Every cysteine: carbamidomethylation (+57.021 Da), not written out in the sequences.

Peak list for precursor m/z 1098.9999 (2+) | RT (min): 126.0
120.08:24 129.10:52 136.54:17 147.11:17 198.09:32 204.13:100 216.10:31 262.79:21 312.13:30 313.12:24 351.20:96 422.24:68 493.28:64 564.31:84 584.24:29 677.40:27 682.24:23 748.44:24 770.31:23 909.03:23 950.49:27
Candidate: QSNTGNNAGNSAMSDALAAAFGK
Confidence in the match: probable
Next best: none
Modifications: none
Mass error: -0.6 ppm
Share of listed intensity explained: 90%
Backbone bonds with an ion: 10 of 22
Protein: Transcription accessory protein (tex, B4EZJ1)
Protein positions: 753-775
Species: Proteus mirabilis
Order not shown by the fragments: Q1-S2, N3-M13, S14-D15
Peak labels: {"y2": 204.13, "y3": 351.20, "y6": 564.31, "y4": 422.24, "y5": 493.28, "y1-H2O": 129.10, "b2-H2O": 198.09, "b2": 216.10, "b3-H2O": 312.13, "b6-H2O": 584.24, "y7": 677.40, "y10": 950.49, "imm(F)": 120.08, "b3-NH3": 313.12, "y8": 748.44, "b8-NH3": 770.31, "y1": 147.11}

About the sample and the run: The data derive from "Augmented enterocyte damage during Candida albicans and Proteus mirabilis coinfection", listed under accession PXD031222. The study's record names Candida albicans and Proteus mirabilis HI4320. The sample: strain: HI4320; medium: KBM cell culture medium; treatment: none (unconditioned medium); time: 5 h. Peptides were produced with trypsin as the protease. What were the spectra measured on? Q Exactive HF.